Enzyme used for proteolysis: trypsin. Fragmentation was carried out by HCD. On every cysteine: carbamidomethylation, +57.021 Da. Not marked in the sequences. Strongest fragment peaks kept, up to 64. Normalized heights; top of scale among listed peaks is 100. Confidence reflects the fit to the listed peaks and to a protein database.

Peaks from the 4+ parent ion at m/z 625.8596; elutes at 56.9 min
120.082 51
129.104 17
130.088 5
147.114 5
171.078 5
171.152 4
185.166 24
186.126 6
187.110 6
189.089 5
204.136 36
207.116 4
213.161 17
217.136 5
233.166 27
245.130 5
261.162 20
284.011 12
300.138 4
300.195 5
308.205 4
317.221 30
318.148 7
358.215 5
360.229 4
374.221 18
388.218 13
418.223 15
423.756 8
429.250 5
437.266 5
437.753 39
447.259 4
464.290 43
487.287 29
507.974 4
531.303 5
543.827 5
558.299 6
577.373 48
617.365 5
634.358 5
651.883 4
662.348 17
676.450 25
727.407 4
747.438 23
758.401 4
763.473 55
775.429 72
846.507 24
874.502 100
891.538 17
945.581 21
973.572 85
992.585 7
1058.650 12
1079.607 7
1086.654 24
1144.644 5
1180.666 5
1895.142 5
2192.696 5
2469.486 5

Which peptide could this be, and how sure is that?
FNRPFLVVIFSTSTQSVLFLGK [99%]

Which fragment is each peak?
120.082 (imm F) | 129.104 (y(1)-H2O) | 130.088 (y(1)-NH3) | 147.114 (y(1)) | 171.078 (int ST-H2O) | 185.166 (int LV-CO) | 186.126 (y(2)-H2O) | 187.110 (y(2)-NH3) | 189.089 (int ST) | 204.136 (y(2)) | 213.161 (int LV) | 217.136 (int PF-CO) | 233.166 (int FL-CO) | 245.130 (int PF) | 261.162 (int FL) | 300.195 (y(3)-NH3) | 317.221 (y(3)) | 358.215 (int PFL) | 360.229 (int FLV) | 388.218 (b(6)(2+)) | 418.223 (b(3)) | 437.266 (y(8)-H2O(2+)) | 437.753 (b(7)(2+)) | 447.259 (y(4)-NH3) | 464.290 (y(4)) | 487.287 (b(8)(2+)) | 531.303 (y(10)-H2O(2+)) | 543.827 (b(9)(2+)) | 577.373 (y(5)) | 617.365 (b(10)(2+)) | 634.358 (y(12)(2+)) | 651.883 (b(11)-H2O(2+)) | 662.348 (b(5)) | 676.450 (y(6)) | 747.438 (a(6)) | 758.401 (b(6)-NH3) | 763.473 (y(7)) | 775.429 (b(6)) | 846.507 (a(7)) | 874.502 (b(7)) | 891.538 (y(8)) | 973.572 (b(8)) | 992.585 (y(9)) | 1079.607 (y(10)) | 1086.654 (b(9)) | 1180.666 (y(11))